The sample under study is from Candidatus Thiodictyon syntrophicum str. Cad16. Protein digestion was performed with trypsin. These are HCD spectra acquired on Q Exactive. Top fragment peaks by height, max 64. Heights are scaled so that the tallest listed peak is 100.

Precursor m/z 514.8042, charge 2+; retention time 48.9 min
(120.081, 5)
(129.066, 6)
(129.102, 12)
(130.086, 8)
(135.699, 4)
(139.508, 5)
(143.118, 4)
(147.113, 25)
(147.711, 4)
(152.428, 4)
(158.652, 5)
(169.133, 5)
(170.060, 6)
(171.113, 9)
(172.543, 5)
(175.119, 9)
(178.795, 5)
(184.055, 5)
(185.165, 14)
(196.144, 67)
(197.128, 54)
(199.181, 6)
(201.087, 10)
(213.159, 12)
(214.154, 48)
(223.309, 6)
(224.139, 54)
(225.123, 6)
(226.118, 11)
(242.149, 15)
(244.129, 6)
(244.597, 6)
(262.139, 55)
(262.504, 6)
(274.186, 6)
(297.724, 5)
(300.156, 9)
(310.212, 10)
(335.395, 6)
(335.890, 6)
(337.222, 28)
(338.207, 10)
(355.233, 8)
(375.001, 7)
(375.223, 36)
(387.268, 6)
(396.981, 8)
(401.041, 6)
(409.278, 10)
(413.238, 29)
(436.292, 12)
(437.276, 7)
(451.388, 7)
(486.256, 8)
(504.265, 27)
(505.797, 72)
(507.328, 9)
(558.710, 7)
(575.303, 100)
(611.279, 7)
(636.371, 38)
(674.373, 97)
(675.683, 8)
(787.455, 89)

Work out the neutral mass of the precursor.
1027.594 Da, calculated as (m/z − 1.00728) × 2.

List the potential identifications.
QLIVAEIDK, confident, 99%

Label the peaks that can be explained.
{"129.102": "y1-H2O", "130.086": "y1-NH3", "143.118": "VA-CO internal", "147.113": "y1", "171.113": "VA internal", "185.165": "IV-CO internal", "201.087": "AE internal", "213.159": "IV internal", "214.154": "a2", "224.139": "b2-H2O", "225.123": "b2-NH3", "242.149": "b2", "244.129": "y2-H2O", "262.139": "y2", "300.156": "VAE internal", "337.222": "b3-H2O", "338.207": "b3-NH3", "355.233": "b3", "375.223": "y3", "413.238": "IVAE internal", "436.292": "b4-H2O", "437.276": "b4-NH3", "486.256": "y4-H2O", "504.265": "y4", "505.797": "p-H2O^2+", "507.328": "b5-H2O", "575.303": "y5", "636.371": "b6-H2O", "674.373": "y6", "787.455": "y7"}

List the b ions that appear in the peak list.
b2 and b3.

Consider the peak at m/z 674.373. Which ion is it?
For m/z 674.373, the assignment is y6: the last 6 residues (VAEIDK), charge 1+.

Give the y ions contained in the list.
y1, y2, y3, y4, y5, y6 and y7.

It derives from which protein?
Host attachment protein (THSYN_26030, A0A2K8UET4), residues 117 to 125.